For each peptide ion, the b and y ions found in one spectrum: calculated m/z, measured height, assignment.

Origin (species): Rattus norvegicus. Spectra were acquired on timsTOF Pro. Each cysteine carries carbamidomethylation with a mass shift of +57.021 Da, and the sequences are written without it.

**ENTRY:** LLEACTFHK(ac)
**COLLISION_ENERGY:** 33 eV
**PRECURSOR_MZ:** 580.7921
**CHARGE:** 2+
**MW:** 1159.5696
Mass      intensity annotation
=============================
189.123   15.0      y1
227.175   45.1      b2
326.182   39.9      y2
356.218   17.7      b3
427.255   6.3       b4
473.251   33.2      y3
574.298   46.5      y4
587.286   6.3       b5
688.333   12.3      b6
734.329   63.6      y5
805.366   72.9      y6
835.402   5.6       b7
934.409   100.0     y7
972.461   1.3       b8
1047.493  27.8      y8

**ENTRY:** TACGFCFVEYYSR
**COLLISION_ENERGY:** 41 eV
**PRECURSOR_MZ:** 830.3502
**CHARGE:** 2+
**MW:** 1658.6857
Mass      intensity annotation
=============================
333.123   19.7      b3
390.144   37.3      b4
425.214   44.4      y3
537.213   80.3      b5
588.278   37.3      y4
697.243   49.3      b6
717.320   73.2      y5
816.389   71.1      y6
844.312   42.3      b7
943.380   35.2      b8
963.457   67.6      y7
1072.423  22.5      b9
1123.488  100.0     y8
1270.556  6.3       y9
1327.578  46.5      y10
1485.581  23.2      b12
1487.608  6.3       y11

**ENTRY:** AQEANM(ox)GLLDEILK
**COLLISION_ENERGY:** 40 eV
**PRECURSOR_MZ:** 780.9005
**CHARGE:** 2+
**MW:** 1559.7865
Mass      intensity annotation
=============================
260.197   81.5      y2
329.146   60.5      b3
400.183   51.3      b4
514.226   49.6      b5
661.261   35.3      b6
1047.575  100.0     y9
1161.618  28.6      y10
1232.656  21.9      y11
1361.698  58.8      y12

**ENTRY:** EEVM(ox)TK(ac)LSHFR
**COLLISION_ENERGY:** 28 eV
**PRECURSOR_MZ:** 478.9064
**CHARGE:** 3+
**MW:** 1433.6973
Mass      intensity annotation
=============================
259.092   51.6      b2
322.187   47.7      y2
330.185   59.4      y5++
415.238   88.3      y6++
459.246   39.1      y3
465.761   100.0     y7++
505.196   40.6      b4
539.279   62.5      y8++
546.278   83.6      y4
588.813   96.9      y9++
659.362   77.3      y5
776.349   33.6      b6
829.468   45.3      y6
930.516   48.4      y7

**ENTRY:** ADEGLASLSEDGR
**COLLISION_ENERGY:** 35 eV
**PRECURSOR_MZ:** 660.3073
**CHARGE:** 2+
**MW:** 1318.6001
Mass      intensity annotation
=============================
187.071   52.2      b2
316.114   41.8      b3
373.135   34.3      b4
476.210   42.5      y4
486.219   26.9      b5
557.257   98.5      b6
563.242   85.1      y5
676.326   70.9      y6
763.358   82.8      y7
834.395   100.0     y8
947.479   20.2      y9
1004.501  35.8      y10
1133.543  16.4      y11
1145.496  33.6      b12

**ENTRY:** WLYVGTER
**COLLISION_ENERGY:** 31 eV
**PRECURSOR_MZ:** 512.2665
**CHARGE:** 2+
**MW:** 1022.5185
Mass      intensity annotation
=============================
300.171   47.2      b2
405.209   33.3      y3
462.231   100.0     y4
561.299   50.9      y5
562.302   81.5      b4
724.362   52.8      y6
837.446   27.8      y7

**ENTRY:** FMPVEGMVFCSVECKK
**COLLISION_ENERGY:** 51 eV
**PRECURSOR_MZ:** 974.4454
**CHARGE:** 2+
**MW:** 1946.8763
Mass      intensity annotation
=============================
279.116   100.0     b2
435.238   87.5      y3
564.281   61.5      y4
604.280   12.5      b5
661.301   54.2      b6
663.349   44.8      y5
750.381   21.9      y6
792.342   68.8      b7
891.410   40.6      b8
910.412   85.4      y7
1038.479  56.2      b9
1057.480  77.1      y8
1156.549  24.0      y9
1198.509  32.3      b10

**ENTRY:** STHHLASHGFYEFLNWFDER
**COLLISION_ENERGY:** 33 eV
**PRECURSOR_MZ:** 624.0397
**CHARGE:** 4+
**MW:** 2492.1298
Mass      intensity annotation
=============================
304.162   68.8      y2
419.188   38.9      y3
538.257   47.2      b10++
566.257   63.9      y4
576.289   6.2       b5
619.789   63.9      b11++
628.291   66.0      y9++
647.326   54.9      b6
684.310   100.0     b12++
734.358   36.8      b7
752.336   93.8      y5
757.844   59.7      b13++
814.386   47.9      b14++
866.379   79.9      y6
871.408   50.0      b15++
871.417   17.4      b8
979.463   13.9      y7